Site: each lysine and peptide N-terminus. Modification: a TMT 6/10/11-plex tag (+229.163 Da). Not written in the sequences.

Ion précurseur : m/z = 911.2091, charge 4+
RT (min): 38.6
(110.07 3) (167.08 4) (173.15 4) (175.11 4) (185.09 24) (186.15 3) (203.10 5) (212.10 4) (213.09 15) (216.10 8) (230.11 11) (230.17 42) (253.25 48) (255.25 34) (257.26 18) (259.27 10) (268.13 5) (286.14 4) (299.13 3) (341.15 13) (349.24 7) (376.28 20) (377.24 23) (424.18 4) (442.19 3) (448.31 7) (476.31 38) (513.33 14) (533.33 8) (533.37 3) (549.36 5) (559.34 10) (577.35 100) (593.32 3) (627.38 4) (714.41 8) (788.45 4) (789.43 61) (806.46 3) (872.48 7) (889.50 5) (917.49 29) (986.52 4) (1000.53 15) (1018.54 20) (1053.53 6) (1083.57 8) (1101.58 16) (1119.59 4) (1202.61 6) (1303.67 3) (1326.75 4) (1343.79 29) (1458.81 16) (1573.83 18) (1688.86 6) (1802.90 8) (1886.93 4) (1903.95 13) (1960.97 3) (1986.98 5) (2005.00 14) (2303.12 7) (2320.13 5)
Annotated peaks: y1 +K at 376.28, y2 +H at 513.33, y3 +N at 627.38, y4 +S at 714.41, y6 +GT at 872.48, y7 +N at 986.52, y8 +K at 1343.79, y9 +D at 1458.81, y10 +D at 1573.83, y11 +D at 1688.86, y12 +N at 1802.90, y13 +T at 1903.95, y14 +T at 2005.00, y15++ +T at 1053.53, b1 +F at 377.24, b2 +V at 476.31, b3 +T at 577.35, b5 +PD at 789.43, b6 +Q at 917.49, b7 +T at 1018.54, b8 +T at 1119.59, y8-NH3 at 1326.75, y13-NH3 at 1886.93, y14-H2O at 1986.98, y17-H2O at 2303.12, b3-H2O at 559.34, b7-H2O at 1000.53, b8-H2O at 1101.58, b10-H2O at 1303.67, a1 at 349.24, a2 at 448.31, a3 at 549.36, a6 at 889.50, internal TT-CO at 175.11, internal PD-CO at 185.09, internal TT at 203.10, internal QT-H2O at 212.10, internal PD at 213.09, internal TN at 216.10, internal QT at 230.11, internal PDQ at 341.15, internal TPDQ at 442.19, Imm-H at 110.07, intact tag at 230.17
Proposed peptides: {"FVTPDQTTTTNTTTTNDDDKNGTSNHK": 0.99}
Calculated monoisotopic mass: 3640.8061 Da | Precursor error: +0.3 ppm | Matched intensity: 79% | Cleavages seen: 21 of 26 | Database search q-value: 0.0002 | Species: Pisum sativum | Residues the ladder does not order: P4-D5, T9-T12, G22-T23

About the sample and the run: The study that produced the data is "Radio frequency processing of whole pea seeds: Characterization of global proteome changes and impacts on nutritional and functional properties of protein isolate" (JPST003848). The sample analysed here came from Lathyrus oleraceus subsp. oleraceus. Cleavage enzyme: trypsin. These spectra were measured on Q Exactive.